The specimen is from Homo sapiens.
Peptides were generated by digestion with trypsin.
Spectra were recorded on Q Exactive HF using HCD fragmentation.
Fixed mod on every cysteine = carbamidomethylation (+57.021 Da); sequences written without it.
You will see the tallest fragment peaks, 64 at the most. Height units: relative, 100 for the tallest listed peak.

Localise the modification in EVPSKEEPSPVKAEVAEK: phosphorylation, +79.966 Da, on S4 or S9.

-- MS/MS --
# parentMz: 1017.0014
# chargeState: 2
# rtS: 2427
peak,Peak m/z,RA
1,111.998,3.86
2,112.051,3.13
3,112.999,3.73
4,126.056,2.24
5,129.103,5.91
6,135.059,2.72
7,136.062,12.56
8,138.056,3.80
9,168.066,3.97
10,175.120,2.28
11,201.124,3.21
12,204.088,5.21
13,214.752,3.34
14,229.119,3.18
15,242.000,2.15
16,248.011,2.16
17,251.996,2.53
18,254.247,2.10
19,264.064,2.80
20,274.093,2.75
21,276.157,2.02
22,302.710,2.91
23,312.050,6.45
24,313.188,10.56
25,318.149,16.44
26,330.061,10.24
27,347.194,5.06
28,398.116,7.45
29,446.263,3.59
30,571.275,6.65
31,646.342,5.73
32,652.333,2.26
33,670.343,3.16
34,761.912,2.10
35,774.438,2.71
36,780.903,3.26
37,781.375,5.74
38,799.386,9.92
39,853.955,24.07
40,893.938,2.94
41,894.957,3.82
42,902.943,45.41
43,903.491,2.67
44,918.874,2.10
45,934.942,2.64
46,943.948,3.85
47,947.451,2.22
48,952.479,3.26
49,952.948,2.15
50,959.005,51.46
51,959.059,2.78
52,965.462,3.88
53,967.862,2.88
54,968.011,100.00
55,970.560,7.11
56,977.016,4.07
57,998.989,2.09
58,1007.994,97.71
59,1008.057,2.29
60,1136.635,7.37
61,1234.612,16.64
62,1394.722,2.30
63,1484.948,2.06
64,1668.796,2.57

Supporting ion data: b6+ at 670.343, b7+ at 799.386 and y11+ at 1234.612. Fit: S9, not S4. The modification is placed on S9, which gives EVPSKEEPS[+79.9663]PVKAEVAEK.

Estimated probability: 0.99
Peak annotations: 129.103 [y1-H2O+], 201.124 [a2+], 229.119 [b2+], 276.157 [y2+], 313.188 [internal-PSK], 347.194 [y3+], 446.263 [y4+], 571.275 [internal-PSKEE], 646.342 [y6+], 652.333 [b6-H2O+], 670.343 [b6+], 761.912 [y14-H3PO4++], 774.438 [y7+], 781.375 [b7-H2O+], 799.386 [b7+], 853.955 [y16-H3PO4++], 893.938 [y16-H2O++], 894.957 [b17-H3PO4++], 902.943 [y16++], 903.491 [y17-H3PO4++], 934.942 [b17-H2O++], 943.948 [b17++], 952.479 [y17++], 965.462 [b9-H3PO4+], 968.011 [prec-H3PO4++], 970.560 [y9+], 1007.994 [prec-H2O++], 1136.635 [y11-H3PO4+], 1234.612 [y11+], 1394.722 [y13-H3PO4+], 1668.796 [b15-H2O+]